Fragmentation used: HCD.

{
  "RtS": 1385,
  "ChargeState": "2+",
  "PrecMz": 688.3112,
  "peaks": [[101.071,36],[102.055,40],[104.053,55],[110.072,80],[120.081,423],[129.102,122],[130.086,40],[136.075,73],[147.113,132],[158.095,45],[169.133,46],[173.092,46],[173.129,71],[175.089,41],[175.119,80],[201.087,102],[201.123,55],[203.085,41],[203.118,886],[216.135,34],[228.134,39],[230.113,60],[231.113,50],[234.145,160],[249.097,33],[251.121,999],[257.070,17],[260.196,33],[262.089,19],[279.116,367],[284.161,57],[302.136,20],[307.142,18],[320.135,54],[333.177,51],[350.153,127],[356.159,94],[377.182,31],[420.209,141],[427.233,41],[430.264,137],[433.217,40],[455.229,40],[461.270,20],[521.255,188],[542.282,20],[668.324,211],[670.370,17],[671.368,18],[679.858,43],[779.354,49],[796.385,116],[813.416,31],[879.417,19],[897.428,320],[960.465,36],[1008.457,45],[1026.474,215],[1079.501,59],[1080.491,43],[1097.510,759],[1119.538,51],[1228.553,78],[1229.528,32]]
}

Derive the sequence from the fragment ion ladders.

Precursor neutral mass is 1374.608 Da (m/z 688.3112, charge state 2+).

From a start of water plus a proton (19.018), the y ions read from the C-terminal end:
y1 147.113: +128.095 = K
y 333.177: +186.064 = a gap that may be W, or A + D, or E + G (this step gives no order)
y 420.209: +87.032 = S
y 521.255: +101.046 = T
y 668.324: +147.069 = F
y 796.385: +128.061 = Q
y 897.428: +101.043 = T
y 1026.474: +129.046 = E
y 1097.510: +71.036 = A
y 1228.553: +131.043 = M
Intact peptide (MH+) less the final y ion: 147.06 = F

b series, read from the N-terminus, beginning at a proton (1.007):
b2 279.116: +278.109 = a gap that may be D + Y, or F + M (this step gives no order)
b3 350.153: +71.037 = A

Sequence with mass gaps: FMAETQFTS<186.064>K.

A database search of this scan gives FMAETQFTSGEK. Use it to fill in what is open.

186.064 Da is GE, whose residues add up to 186.064.
Peptide mass: 1374.613 Da (calculated).

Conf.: almost certain
Assigned peaks: a2 = 251.12, y10 = 1097.51, Imm-F = 120.08, b2 = 279.12, y8 = 897.43, y9 = 1026.47, y6 = 668.32, y5 = 521.26, y4 = 420.21, y1 = 147.11, b3 = 350.15, y1-H2O = 129.10, y7 = 796.39, int(AE) = 201.09, y11 = 1228.55, int(TQ) = 230.11, y10-H2O = 1079.50, Imm-M = 104.05, y3 = 333.18, y7-NH3 = 779.35, int(AE-CO) = 173.09, y9-H2O = 1008.46, y10-NH3 = 1080.49, int(MA-CO) = 175.09, int(MA) = 203.09, y1-NH3 = 130.09, Imm-E = 102.06, Imm-Q = 101.07, int(TQF) = 377.18, int(AET) = 302.14, y8-H2O = 879.42